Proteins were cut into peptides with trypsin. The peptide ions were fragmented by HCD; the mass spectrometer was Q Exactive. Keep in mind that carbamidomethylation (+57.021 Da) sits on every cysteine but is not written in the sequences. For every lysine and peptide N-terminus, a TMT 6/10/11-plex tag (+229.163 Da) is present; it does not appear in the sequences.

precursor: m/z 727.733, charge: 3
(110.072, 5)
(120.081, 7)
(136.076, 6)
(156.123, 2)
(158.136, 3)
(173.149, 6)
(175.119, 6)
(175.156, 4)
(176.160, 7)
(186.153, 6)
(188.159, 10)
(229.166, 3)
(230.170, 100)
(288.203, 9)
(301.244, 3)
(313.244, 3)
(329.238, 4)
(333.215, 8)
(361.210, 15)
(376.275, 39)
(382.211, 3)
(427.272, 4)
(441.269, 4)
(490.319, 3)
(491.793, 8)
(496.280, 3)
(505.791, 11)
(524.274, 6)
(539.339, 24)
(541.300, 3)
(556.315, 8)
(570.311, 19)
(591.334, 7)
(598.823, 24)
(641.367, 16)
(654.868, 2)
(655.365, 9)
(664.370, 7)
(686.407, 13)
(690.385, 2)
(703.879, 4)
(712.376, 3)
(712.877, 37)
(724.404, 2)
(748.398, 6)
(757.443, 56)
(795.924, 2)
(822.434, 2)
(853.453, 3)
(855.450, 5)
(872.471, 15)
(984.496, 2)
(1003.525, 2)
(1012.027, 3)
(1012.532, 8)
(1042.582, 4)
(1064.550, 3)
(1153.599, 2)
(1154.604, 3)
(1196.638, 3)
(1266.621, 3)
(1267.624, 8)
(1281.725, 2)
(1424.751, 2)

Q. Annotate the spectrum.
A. {"y1 +K": 376.275, "y2 +Y": 539.339, "y3 +F": 686.407, "y4 +A": 757.443, "y5 +N(+0.98)": 872.471, "y7 +GL": 1042.582, "b1 +M": 361.210, "b2 +Y": 524.274, "b3²⁺ +K": 441.269, "b4²⁺ +E": 505.791, "b5²⁺ +E": 570.311, "b6 +G": 1196.638, "b6²⁺": 598.823, "b7²⁺ +L": 655.365, "b8 +N(+0.98)": 1424.751, "b8²⁺": 712.877, "b9²⁺ +A": 748.398, "y5-NH3": 855.450, "y8-H2O": 1153.599, "b8-H2O²⁺": 703.879, "a1": 333.215, "a2": 496.280, "Imm-F": 120.081, "Imm-Y": 136.076, "whole tag": 230.170, "y8-H2O+i": 1154.604}

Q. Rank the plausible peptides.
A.
#1 MYKEEGLN(+0.98)AFYK (almost certain, 99%)

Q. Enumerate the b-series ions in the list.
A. b1, b2, b3, b4, b5, b6, b7, b8 and b9.